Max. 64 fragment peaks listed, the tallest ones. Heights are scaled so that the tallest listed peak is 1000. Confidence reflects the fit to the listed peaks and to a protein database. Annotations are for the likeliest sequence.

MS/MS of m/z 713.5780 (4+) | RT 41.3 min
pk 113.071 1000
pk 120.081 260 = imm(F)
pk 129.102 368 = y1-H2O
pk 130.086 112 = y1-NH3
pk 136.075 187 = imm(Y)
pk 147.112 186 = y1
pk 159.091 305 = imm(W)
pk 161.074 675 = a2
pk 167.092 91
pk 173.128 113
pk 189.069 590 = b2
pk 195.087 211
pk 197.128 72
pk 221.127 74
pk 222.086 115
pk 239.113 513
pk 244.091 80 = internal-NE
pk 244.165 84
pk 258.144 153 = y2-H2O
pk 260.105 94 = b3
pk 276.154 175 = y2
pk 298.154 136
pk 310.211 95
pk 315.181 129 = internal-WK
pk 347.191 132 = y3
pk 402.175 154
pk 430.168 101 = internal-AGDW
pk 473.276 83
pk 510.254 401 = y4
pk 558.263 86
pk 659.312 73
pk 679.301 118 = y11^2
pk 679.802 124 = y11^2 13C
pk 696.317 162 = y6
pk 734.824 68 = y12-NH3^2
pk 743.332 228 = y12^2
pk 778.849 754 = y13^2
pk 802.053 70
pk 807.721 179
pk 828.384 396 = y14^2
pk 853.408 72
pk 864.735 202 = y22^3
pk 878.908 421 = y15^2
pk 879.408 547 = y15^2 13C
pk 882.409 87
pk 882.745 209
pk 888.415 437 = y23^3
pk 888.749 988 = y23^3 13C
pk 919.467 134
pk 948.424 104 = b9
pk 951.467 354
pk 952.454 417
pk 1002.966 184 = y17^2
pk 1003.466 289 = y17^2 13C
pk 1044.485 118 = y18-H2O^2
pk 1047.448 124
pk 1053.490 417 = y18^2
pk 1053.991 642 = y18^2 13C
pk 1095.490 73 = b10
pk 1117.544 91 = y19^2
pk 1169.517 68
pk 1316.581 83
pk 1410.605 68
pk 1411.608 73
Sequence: GMAGDWKTTFTVAQNERFDADYAEK
ID confidence: very high, 99%
Monoisotopic mass: 2850.2919 Da; Precursor error: -3.2 ppm; Share of listed intensity explained: 68%; Cleavages seen: 16 of 24; Observed mass: 2850.283 Da

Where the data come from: The sample was sourced from Homo sapiens. Proteolytic enzyme: trypsin. Fragmentation = HCD.